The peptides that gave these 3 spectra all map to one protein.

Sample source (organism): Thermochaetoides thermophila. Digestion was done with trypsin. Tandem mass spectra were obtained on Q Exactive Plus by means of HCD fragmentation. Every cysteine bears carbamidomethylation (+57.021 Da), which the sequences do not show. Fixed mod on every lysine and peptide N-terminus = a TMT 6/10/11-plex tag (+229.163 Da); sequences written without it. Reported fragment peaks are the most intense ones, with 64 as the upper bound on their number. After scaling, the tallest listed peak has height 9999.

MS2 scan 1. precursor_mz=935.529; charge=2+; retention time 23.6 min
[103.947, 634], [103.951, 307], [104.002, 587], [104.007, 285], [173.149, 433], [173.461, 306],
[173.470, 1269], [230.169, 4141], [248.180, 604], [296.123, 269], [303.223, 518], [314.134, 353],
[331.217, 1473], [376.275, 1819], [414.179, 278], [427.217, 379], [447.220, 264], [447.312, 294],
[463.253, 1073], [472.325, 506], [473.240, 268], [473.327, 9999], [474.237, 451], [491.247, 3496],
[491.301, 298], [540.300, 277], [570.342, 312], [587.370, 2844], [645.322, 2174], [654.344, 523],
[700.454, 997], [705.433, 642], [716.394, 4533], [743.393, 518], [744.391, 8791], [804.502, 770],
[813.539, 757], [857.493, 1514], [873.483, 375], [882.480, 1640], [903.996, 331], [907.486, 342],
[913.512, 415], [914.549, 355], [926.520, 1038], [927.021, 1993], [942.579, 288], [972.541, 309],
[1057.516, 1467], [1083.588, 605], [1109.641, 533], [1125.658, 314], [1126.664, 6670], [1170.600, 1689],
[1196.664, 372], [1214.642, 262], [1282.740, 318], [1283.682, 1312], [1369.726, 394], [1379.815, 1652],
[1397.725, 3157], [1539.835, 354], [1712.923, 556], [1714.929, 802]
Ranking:
1. TCPGVPSELLNPK	99%
Ions assigned: [(376.275, "y1"), (473.327, "y2"), (587.370, "y3"), (700.454, "y4"), (813.539, "y5"), (942.579, "y6"), (1126.664, "y8"), (1379.815, "y11"), (1539.835, "y12"), (331.217, "b1"), (491.247, "b2"), (645.322, "b4"), (744.391, "b5"), (1057.516, "b8"), (1170.600, "b9"), (1283.682, "b10"), (1397.725, "b11"), (570.342, "y3-17"), (1109.641, "y8-17"), (473.240, "b2-18"), (303.223, "a1"), (463.253, "a2"), (716.394, "a5"), (1369.726, "a11"), (926.520, "precursor-18(2+)"), (927.021, "precursor-17(2+)"), (296.123, "PSE-18 internal"), (314.134, "PSE internal"), (414.179, "CPGV internal"), (427.217, "PSEL internal"), (540.300, "PSELL internal"), (654.344, "PSELLN internal"), (230.169, "tag ion")]

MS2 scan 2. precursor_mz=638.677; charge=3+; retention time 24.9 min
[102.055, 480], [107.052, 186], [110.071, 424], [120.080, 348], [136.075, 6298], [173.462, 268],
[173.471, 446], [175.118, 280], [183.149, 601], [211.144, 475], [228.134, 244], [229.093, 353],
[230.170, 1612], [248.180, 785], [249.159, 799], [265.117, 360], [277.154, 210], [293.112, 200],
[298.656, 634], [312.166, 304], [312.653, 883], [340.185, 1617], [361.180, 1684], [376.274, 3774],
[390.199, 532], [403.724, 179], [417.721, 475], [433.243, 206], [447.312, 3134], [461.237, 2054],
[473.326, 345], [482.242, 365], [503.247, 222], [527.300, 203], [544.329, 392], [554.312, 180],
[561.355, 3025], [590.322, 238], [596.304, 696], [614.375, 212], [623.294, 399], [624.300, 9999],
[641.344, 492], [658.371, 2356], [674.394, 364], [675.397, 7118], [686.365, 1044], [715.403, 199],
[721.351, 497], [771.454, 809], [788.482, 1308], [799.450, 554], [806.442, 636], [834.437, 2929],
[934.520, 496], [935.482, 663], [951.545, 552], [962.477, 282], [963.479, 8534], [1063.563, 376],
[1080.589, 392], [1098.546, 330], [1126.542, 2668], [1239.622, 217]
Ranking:
1. CAYPIEYINNAK	99%
Ions assigned: [(376.274, "y1"), (447.312, "y2"), (561.355, "y3"), (675.397, "y4"), (788.482, "y5"), (951.545, "y6"), (1080.589, "y7"), (390.199, "b1"), (461.237, "b2"), (624.300, "b3"), (721.351, "b4"), (834.437, "b5"), (963.479, "b6"), (1126.542, "b7"), (1239.622, "b8"), (544.329, "y3-17"), (658.371, "y4-17"), (771.454, "y5-17"), (934.520, "y6-17"), (1063.563, "y7-17"), (433.243, "a2"), (596.304, "a3"), (806.442, "a5"), (935.482, "a6"), (1098.546, "a7"), (183.149, "PI-28 internal"), (211.144, "PI internal"), (228.134, "IN internal"), (229.093, "NN internal"), (249.159, "YI-28 internal"), (265.117, "EY-28 internal"), (277.154, "YI internal"), (293.112, "EY internal"), (340.185, "PIE internal"), (503.247, "YPIE internal"), (102.055, "immonium E"), (136.075, "immonium Y"), (230.170, "tag ion")]

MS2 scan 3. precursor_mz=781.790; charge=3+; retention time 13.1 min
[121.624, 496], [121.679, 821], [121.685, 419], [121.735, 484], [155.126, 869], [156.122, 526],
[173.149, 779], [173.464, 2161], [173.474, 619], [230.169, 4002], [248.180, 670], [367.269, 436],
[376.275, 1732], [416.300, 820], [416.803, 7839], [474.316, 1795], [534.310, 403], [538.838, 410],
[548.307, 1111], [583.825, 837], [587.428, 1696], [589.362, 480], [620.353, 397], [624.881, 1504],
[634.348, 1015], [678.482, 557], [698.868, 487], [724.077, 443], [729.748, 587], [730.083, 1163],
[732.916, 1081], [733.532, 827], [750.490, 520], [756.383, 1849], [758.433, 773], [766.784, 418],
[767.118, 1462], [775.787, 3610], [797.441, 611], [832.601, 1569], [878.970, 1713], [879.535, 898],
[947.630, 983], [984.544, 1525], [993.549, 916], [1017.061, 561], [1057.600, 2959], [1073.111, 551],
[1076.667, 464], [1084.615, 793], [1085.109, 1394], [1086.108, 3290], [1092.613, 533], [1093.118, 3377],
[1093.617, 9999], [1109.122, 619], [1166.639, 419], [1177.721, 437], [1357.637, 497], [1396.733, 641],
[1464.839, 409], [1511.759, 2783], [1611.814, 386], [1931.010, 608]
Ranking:
1. KYESEATEDVKK	99%
Ions assigned: [(376.275, "y1"), (733.532, "y2"), (367.269, "y2(2+)"), (832.601, "y3"), (416.803, "y3(2+)"), (947.630, "y4"), (474.316, "y4(2+)"), (1076.667, "y5"), (538.838, "y5(2+)"), (1177.721, "y6"), (589.362, "y6(2+)"), (624.881, "y7(2+)"), (1464.839, "y9"), (732.916, "y9(2+)"), (797.441, "y10(2+)"), (878.970, "y11(2+)"), (587.428, "b1"), (750.490, "b2"), (879.535, "b3"), (548.307, "b5(2+)"), (1166.639, "b6"), (583.825, "b6(2+)"), (634.348, "b7(2+)"), (1396.733, "b8"), (698.868, "b8(2+)"), (1511.759, "b9"), (756.383, "b9(2+)"), (984.544, "b11(2+)"), (775.787, "precursor-18(3+)"), (230.169, "tag ion")]

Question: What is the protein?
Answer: Phosphoenolpyruvate carboxykinase (ATP) (CTHT_0044390, G0S935, Chaetomium thermophilum).

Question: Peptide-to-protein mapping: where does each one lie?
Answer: CAYPIEYINNAK (383-394), TCPGVPSELLNPK (539-551), KYESEATEDVKK (578-589).

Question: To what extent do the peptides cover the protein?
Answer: Sequence coverage: 37/594 residues, 6%.